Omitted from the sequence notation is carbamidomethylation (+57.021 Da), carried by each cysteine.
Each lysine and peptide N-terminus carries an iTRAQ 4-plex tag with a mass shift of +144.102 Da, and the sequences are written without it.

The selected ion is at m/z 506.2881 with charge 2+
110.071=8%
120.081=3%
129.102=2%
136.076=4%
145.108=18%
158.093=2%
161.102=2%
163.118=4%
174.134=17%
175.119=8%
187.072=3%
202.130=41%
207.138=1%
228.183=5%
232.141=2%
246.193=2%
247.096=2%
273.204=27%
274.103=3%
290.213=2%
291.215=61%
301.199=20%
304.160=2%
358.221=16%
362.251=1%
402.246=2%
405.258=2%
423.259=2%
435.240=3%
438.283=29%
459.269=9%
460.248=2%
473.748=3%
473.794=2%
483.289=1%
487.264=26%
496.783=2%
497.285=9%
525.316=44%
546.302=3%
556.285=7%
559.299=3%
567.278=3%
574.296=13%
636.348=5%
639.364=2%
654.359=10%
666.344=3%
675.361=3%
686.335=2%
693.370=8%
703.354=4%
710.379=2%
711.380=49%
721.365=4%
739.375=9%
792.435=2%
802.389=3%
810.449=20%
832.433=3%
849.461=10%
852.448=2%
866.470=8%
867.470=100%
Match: GVGESFK
Assignment confidence: 0.99
Molecular formula: C40[13C]6H74N10[15N]2O13
Theoretical neutral mass: 1010.5640 Da
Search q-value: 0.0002
Species: Mus musculus
Residues the ladder does not order: none
Identified fragments:
110.071=8% = n/a
120.081=3% = imm. F
129.102=2% = n/a
136.076=4% = n/a
145.108=18% = whole tag
158.093=2% = n/a
161.102=2% = n/a
163.118=4% = n/a
174.134=17% = a1
175.119=8% = n/a
187.072=3% = internal GE
202.130=41% = b1
207.138=1% = n/a
228.183=5% = n/a
232.141=2% = n/a
246.193=2% = n/a
247.096=2% = n/a
273.204=27% = a2
274.103=3% = internal GES
290.213=2% = n/a
291.215=61% = y1
301.199=20% = b2
304.160=2% = n/a
358.221=16% = b3
362.251=1% = n/a
402.246=2% = n/a
405.258=2% = n/a
423.259=2% = n/a
435.240=3% = n/a
438.283=29% = y2
459.269=9% = a4
460.248=2% = n/a
473.748=3% = n/a
473.794=2% = n/a
483.289=1% = n/a
487.264=26% = b4
496.783=2% = n/a
497.285=9% = precursor-H2O++
525.316=44% = y3
546.302=3% = a5
556.285=7% = b5-H2O
559.299=3% = n/a
567.278=3% = n/a
574.296=13% = b5
636.348=5% = y4-H2O
639.364=2% = n/a
654.359=10% = y4
666.344=3% = n/a
675.361=3% = n/a
686.335=2% = n/a
693.370=8% = y5-H2O
703.354=4% = b6-H2O
710.379=2% = n/a
711.380=49% = y5
721.365=4% = b6
739.375=9% = n/a
792.435=2% = y6-H2O
802.389=3% = n/a
810.449=20% = y6
832.433=3% = n/a
849.461=10% = n/a
852.448=2% = n/a
866.470=8% = n/a
867.470=100% = n/a

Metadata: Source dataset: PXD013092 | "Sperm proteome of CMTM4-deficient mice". Sample: Mus musculus. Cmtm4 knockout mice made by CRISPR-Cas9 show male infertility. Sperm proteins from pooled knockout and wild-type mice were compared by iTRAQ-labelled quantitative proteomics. Conditions of this sample: material: sperm; itraq mix: Cmtm4 knockout and wild type. The digest was prepared with trypsin. Which instrument? Q Exactive.